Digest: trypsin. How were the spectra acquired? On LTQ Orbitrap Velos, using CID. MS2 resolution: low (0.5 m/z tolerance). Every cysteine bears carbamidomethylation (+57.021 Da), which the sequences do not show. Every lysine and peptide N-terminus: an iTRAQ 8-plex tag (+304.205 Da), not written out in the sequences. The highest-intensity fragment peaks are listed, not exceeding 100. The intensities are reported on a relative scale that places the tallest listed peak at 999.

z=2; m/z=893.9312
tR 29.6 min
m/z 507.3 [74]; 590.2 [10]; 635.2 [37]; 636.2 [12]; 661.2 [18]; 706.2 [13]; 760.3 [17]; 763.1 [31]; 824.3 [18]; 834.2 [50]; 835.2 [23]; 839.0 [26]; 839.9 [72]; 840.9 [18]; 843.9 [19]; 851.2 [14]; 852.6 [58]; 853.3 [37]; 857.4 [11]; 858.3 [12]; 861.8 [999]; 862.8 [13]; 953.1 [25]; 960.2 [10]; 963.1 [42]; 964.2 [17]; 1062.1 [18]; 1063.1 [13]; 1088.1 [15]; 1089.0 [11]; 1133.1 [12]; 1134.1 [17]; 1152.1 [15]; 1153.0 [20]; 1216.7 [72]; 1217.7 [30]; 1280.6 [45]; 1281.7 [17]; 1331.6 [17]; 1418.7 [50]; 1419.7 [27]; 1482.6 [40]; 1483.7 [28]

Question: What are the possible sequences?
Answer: SDM[Oxidation]AVEAGAPYAER
ID confidence: 0.99

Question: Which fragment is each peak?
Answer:
507.3	b2
635.2	y5
763.1	y7
834.2	y8
835.2	y8 iso1
953.1	b6
1280.6	y12
1281.7	y12 iso1

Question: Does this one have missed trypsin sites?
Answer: The peptide contains none.

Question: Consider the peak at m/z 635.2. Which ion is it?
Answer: The ion y5 accounts for m/z 635.2: the last 5 residues (PYAER), charge 1+.

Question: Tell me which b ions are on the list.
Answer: b2 and b6.